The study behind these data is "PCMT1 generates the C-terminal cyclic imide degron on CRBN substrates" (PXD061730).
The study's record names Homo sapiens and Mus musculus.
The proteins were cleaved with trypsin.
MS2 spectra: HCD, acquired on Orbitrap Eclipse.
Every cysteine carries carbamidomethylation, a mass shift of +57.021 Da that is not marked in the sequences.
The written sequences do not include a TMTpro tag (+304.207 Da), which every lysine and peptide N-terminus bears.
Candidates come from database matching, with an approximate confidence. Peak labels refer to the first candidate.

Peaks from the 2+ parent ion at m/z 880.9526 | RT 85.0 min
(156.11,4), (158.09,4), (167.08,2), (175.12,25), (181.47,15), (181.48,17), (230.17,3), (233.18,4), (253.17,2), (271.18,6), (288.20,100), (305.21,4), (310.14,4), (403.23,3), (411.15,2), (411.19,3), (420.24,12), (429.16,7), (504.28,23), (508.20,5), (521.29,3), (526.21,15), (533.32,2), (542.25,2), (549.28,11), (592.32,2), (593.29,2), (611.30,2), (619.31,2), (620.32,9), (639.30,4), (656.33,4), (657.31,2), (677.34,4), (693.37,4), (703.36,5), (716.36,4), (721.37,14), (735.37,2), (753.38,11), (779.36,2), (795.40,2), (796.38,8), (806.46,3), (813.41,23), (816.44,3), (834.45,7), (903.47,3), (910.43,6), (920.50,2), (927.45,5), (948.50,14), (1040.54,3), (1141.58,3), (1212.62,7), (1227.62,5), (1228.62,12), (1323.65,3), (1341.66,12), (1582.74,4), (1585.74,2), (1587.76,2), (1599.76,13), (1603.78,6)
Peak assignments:
158.09: y1-NH3
175.12: y1
271.18: y2-NH3
288.20: y2
305.21: whole tag
310.14: internal PPD
403.23: y3
411.19: internal PPDT
420.24: b1
429.16: internal PDTD
504.28: y4
521.29: a2
526.21: internal PPDTD
542.25: internal PDTDI
549.28: b2
592.32: a3
619.31: y5
620.32: b3
639.30: internal PPDTDI
693.37: a4
703.36: b4-H2O
716.36: y6
721.37: b4
795.40: y7-H2O
796.38: y7-NH3
806.46: a5
813.41: y7
816.44: b5-H2O
834.45: b5
910.43: y8-NH3
920.50: a6
927.45: y8
948.50: b6
1040.54: y9
1141.58: y10
1212.62: y11
1323.65: y12-H2O
1341.66: y12
Call: DEATLNPPDTDIR, probability 99%
Modifications: only the fixed ones | Calculated monoisotopic mass: 1759.8913 Da | Precursor mass error: -0.4 ppm | Backbone bonds with an ion: 12 of 12 | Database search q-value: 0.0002